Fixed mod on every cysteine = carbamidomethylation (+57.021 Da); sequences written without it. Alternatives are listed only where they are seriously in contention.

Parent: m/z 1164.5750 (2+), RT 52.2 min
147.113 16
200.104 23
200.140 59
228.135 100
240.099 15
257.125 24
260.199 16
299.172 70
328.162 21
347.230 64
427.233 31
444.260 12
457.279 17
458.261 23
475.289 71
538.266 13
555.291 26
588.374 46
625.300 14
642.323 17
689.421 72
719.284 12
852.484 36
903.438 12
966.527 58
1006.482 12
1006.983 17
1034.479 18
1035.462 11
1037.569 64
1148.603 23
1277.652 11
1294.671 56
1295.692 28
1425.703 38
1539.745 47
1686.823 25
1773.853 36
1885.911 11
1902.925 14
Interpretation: NLAQQSFNMEQANYTIQSLK
Assignment confidence: firm
Modifications: none
Neutral mass: 2327.135 Da
Residues the ladder does not order: N1-L2, E10-Q11
Marked peaks: 228.135 b2, 689.421 y6, 475.289 y4, 299.172 b3, 1037.569 y9, 347.230 y3, 200.140 a2, 966.527 y8, 1294.671 y11, 1539.745 y13, 588.374 y5, 1425.703 y12, 852.484 y7, 1773.853 y15, 427.233 b4, 555.291 b5, 1686.823 y14, 257.125 QQ internal, 458.261 y4-NH3, 1148.603 y10-NH3, 200.104 AQ internal, 328.162 AQQ internal, 1034.479 b9, 457.279 y4-H2O, 1006.983 y17-NH3²⁺, 642.323 b6, 147.113 y1, 260.199 y2, 625.300 b6-NH3, 538.266 b5-NH3, 903.438 b8, 1006.482 y17-H2O²⁺, 1277.652 y11-NH3

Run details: This one is from Homo sapiens. Method used for fragmentation: HCD.